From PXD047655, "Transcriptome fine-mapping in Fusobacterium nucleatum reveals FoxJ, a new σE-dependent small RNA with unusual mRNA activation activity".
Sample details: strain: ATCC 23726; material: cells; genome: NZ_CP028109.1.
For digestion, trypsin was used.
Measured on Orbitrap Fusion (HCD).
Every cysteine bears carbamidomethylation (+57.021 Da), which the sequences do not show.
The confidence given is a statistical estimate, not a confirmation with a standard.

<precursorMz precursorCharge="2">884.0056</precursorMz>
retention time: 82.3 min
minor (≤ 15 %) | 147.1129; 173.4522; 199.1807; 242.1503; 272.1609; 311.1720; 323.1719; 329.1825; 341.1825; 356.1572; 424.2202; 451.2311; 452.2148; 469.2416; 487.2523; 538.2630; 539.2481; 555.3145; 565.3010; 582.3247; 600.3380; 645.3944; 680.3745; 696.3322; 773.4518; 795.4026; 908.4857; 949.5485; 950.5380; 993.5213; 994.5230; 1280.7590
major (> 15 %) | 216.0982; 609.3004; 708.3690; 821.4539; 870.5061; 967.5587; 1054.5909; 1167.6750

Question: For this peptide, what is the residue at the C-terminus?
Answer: Lysine, written K.

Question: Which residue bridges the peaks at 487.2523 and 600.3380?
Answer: gap=113.0857; residue=leucine or isoleucine (L/I); residue mass=113.0841

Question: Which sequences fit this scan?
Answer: LGTSQILSPPGATNAVIK
How sure: 99%
Next best: none found

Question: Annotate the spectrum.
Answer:
y1: 147.1129
SQ internal: 216.0982
QI internal: 242.1503
b3: 272.1609
SQI-H2O internal: 311.1720
PPGA internal: 323.1719
SQI internal: 329.1825
b4-H2O: 341.1825
PPGAT internal: 424.2202
b5-H2O: 469.2416
b5: 487.2523
PPGATN internal: 538.2630
b6-H2O: 582.3247
b6: 600.3380
y6: 645.3944
y8: 773.4518
y9: 870.5061
y10-H2O: 949.5485
y10-NH3: 950.5380
y10: 967.5587
y11: 1054.5909
y12: 1167.6750
y13: 1280.7590

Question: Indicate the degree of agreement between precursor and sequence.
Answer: Computed m/z 884.0042, giving +1.6 ppm error.